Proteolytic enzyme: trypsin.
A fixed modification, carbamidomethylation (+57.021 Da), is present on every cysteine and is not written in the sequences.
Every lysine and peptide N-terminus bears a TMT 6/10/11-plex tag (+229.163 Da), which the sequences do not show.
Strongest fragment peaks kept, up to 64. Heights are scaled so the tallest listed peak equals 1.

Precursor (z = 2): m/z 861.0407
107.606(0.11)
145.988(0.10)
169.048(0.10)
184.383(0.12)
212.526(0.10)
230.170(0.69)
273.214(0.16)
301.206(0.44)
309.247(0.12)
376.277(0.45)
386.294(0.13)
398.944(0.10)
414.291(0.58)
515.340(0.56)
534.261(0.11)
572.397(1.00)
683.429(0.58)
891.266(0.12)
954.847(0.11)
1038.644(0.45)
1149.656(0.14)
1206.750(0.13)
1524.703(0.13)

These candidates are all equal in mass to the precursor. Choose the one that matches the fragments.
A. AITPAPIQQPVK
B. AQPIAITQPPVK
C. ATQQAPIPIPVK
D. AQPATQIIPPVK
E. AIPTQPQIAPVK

A fits best.

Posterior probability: 99%
What each peak is:
m/z 230.170: tag ion
m/z 273.214: a1
m/z 301.206: b1
m/z 376.277: y1
m/z 386.294: a2
m/z 414.291: b2
m/z 515.340: b3
m/z 572.397: y3
m/z 683.429: b5
m/z 1038.644: y7
m/z 1206.750: y9